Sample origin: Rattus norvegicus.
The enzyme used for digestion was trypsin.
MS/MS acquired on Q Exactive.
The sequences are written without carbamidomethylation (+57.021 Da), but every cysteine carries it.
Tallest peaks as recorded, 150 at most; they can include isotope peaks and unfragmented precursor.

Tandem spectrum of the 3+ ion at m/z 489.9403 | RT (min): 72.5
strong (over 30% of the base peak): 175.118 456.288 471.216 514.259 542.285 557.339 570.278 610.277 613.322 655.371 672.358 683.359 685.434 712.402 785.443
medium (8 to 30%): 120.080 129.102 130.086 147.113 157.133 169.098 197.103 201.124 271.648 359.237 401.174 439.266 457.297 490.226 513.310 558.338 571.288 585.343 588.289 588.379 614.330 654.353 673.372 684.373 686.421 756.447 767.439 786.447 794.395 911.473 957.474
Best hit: GRPCVILDTPALR [confident, 99%]
Modified residues: only the fixed ones; Chemical formula: C63H110N20O18S; Theoretical neutral mass: 1466.8028 Da; Precursor mass error: -2.5 ppm; Backbone bonds with an ion: 8 of 12; Species: Rattus norvegicus
Interpreted peaks: {"175.118": "y1 +R", "359.237": "y3 +AL", "456.288": "y4 +P", "557.339": "y5 +T", "672.358": "y6 +D", "785.443": "y7 +L", "471.216": "b4", "570.278": "b5 +V", "683.359": "b6 +I", "911.473": "b8 +LD", "439.266": "y4-NH3", "654.353": "y6-H2O", "767.439": "y7-H2O", "197.103": "b2-NH3", "542.285": "a5", "655.371": "a6", "169.098": "int PA", "558.338": "y5 iso1", "786.447": "y7 iso1"}